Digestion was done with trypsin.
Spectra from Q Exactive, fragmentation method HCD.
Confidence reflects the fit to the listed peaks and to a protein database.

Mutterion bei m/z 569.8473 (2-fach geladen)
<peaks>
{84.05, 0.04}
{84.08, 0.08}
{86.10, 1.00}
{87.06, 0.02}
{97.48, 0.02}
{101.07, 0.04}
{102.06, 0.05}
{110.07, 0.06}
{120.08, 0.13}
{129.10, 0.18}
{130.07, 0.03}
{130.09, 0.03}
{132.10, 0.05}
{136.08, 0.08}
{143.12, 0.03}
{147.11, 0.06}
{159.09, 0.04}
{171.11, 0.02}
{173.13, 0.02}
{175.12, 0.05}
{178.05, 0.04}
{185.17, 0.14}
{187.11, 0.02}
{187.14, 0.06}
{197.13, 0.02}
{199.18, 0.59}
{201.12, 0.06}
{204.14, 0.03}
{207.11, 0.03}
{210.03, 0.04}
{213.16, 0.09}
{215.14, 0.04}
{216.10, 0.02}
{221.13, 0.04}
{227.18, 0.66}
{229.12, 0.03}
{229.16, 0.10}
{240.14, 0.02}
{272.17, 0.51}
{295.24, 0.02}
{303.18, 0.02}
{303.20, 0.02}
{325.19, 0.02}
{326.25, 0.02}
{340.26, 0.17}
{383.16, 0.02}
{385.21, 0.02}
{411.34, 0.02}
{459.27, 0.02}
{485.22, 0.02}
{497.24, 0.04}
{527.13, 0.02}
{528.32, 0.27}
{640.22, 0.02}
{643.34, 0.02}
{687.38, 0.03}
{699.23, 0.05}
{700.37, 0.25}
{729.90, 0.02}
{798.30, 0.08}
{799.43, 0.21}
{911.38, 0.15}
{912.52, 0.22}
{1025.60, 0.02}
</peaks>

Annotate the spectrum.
{"imm(L/I)": 86.10, "b2+": 227.18, "a2+": 199.18, "y5+": 528.32, "y7+": 700.37, "y9+": 912.52, "y8+": 799.43, "y1-H2O+": 129.10, "b3+": 340.26, "internal LV-CO": 185.17, "internal LV": 213.16, "imm(K-NH3)": 84.08, "y1+": 147.11, "imm(Q-NH3)": 84.05, "imm(Q)": 101.07, "y1-NH3+": 130.09, "y2+": 204.14, "internal LLV": 326.25, "y10+": 1025.60, "y2-NH3+": 187.11, "internal PQV": 325.19, "internal LVGD": 385.21, "y6+": 643.34, "y3+": 303.20}

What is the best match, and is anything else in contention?
ILLVGDPQVGK
Estimated confidence: almost certain, 99%
Not ruled out: none close

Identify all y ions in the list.
y1, y2, y3, y5, y6, y7, y8, y9 and y10.

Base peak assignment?
It is imm(L/I) at m/z 86.10: the immonium ion of leucine or isoleucine.

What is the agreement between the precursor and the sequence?
theoretical_mz=569.8452; error=+3.8 ppm.

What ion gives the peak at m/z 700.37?
m/z: 700.37 | Ion: y7+ | Description: the last 7 residues (GDPQVGK), charge 1+